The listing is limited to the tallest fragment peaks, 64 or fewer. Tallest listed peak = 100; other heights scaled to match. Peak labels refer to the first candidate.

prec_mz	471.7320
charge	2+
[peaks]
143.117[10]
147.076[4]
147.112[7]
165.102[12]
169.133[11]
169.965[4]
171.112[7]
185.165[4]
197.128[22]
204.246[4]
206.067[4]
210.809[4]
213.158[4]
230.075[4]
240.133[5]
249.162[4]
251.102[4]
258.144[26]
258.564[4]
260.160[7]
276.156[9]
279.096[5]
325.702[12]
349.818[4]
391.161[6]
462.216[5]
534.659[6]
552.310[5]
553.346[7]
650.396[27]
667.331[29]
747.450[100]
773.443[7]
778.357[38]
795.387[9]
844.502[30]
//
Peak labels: 147.112 -> y1 | 276.156 -> y2 | 552.310 -> y4 | 667.331 -> y5 | 795.387 -> y6 | 391.161 -> b3 | 258.144 -> y2-H2O | 778.357 -> y6-NH3
Best hit: FQDYIEK
Estimated confidence: 98%
Modifications: none
Formula: C44H63N9O14
Theoretical neutral mass: 941.4494 Da
Explained intensity: 29%
Backbone bonds with an ion: 5 of 6
From protein: Constitutive coactivator of PPAR-gamma-like protein 1 (FAM120A, Q9NZB2)
Location: 6-12
Taxon: Homo sapiens
Neutral mass: 941.449 Da
Specificity: one end was not made by the enzyme

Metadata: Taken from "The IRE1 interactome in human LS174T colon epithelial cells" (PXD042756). Sample species: Homo sapiens. Experimental condition: strain: LS174T; material: colon epithelial cell line. The protein sample was treated with trypsin for digestion. Which instrument? Q Exactive. The software merged each recognised isotope cluster into one peak at charge 1.